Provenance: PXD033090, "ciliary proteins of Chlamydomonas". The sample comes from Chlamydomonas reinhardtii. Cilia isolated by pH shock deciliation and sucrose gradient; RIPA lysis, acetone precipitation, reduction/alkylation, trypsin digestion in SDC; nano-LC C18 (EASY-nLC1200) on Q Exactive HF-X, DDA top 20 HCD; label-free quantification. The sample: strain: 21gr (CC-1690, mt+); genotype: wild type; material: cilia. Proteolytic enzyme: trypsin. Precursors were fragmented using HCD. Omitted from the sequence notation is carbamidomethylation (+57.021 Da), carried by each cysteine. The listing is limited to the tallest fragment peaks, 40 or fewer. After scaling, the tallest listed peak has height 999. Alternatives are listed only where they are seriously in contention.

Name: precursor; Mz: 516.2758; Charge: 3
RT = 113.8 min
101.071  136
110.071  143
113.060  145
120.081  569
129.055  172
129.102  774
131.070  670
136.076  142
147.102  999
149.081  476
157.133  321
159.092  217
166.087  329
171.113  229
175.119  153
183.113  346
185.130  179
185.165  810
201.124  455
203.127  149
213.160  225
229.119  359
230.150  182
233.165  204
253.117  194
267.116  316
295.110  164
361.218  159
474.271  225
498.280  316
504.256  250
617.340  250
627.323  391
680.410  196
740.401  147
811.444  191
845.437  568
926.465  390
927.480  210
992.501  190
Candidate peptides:
1) IDPTKFPMLGNWK: 90%
Formula: C73H111N17O18S; Calculated mass: 1545.8014 Da; Precursor mass error: +2.7 ppm; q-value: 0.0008; Organism: Chlamydomonas reinhardtii; Precursor neutral mass: 1545.806 Da; Order not fixed by the main ion series: I1-D2, P3-K5, P7-M8, G10-K13
Fragment annotation: immonium F at 120.081 | y1-H2O at 129.102 | immonium W at 159.092 | a2 at 201.124 | b2 at 229.119 | PTKF internal at 474.271 | y4 at 504.256 | y5 at 617.340 | y7 at 845.437 | y8 at 992.501